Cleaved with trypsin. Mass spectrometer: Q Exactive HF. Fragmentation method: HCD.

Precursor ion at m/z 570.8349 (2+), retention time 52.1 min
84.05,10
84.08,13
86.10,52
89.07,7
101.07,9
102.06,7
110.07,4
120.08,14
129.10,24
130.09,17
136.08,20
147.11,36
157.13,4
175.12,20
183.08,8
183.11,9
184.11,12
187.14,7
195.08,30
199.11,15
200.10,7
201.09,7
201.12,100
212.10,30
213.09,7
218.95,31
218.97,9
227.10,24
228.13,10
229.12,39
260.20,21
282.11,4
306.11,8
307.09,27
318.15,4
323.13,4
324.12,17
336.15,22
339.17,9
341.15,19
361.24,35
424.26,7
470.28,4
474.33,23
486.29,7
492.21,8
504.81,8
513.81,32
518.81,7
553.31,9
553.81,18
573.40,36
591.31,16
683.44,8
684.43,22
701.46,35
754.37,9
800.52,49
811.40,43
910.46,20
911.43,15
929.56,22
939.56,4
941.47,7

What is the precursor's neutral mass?
It comes to 1139.655 Da, via (m/z − 1.00728) × 2.

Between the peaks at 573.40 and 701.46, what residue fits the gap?
Delta = 128.06; match: glutamine (Q) (residue mass 128.06).

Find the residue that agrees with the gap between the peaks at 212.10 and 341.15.
The spacing of 129.05 matches glutamate (E), whose residue mass is 129.04.

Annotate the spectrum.
E-H2O immonium (84.05) | K-NH3 immonium (84.08) | L/I immonium (86.10) | Q immonium (101.07) | E immonium (102.06) | y1-H2O (129.10) | y1-NH3 (130.09) | y1 (147.11) | a2 (184.11) | b2-NH3 (195.08) | int PE-CO (199.11) | b2 (212.10) | int PE (227.10) | int VQ (228.13) | y2 (260.20) | b3-H2O (323.13) | b3-NH3 (324.12) | b3 (341.15) | y3 (361.24) | y4 (474.33) | y9-H2O++ (504.81) | y9++ (513.81) | y5 (573.40) | y6-H2O (683.44) | y6-NH3 (684.43) | y6 (701.46) | y7 (800.52) | y8 (929.56)

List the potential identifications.
NPEVQVLTLK [almost certain]
Apparently also in the isolation window: DIVGYSESLR/2 at m/z 569.79, with y1 (175.12) | b2 (229.12) | y5 (591.31) | y6 (754.37) | y7 (811.40) | y8 (910.46)